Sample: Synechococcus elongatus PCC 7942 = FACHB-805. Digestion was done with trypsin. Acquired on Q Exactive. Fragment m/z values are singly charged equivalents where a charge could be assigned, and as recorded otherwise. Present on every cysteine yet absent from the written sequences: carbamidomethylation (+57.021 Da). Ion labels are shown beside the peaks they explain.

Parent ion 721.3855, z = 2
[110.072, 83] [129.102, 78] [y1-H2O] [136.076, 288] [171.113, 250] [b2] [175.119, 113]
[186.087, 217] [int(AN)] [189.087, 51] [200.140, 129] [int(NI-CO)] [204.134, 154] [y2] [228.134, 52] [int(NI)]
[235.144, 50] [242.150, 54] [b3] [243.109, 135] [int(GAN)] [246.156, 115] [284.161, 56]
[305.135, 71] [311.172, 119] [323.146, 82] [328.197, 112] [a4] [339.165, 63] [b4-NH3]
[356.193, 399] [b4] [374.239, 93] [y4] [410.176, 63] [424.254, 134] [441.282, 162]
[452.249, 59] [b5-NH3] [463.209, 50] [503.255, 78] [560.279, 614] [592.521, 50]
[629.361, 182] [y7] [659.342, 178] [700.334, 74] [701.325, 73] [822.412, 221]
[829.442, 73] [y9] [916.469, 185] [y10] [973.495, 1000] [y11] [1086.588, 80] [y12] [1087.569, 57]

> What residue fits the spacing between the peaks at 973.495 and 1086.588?
The spacing comes out at 113.093. That corresponds to leucine or isoleucine (L/I), residue mass 113.084.

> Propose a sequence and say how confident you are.
LGANIGSAQ(deam)GPTGLGK [very strong, 98%]

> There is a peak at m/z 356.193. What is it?
The ion observed at m/z 356.193 is b4. It represents the first 4 residues (LGAN), charge 1+.

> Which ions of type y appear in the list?
y2, y4, y7, y9, y10, y11 and y12.

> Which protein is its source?
Photosystem II CP43 reaction center protein (psbC, P11004), residues 312 to 327; the same sequence is also encoded elsewhere (other genes: 1).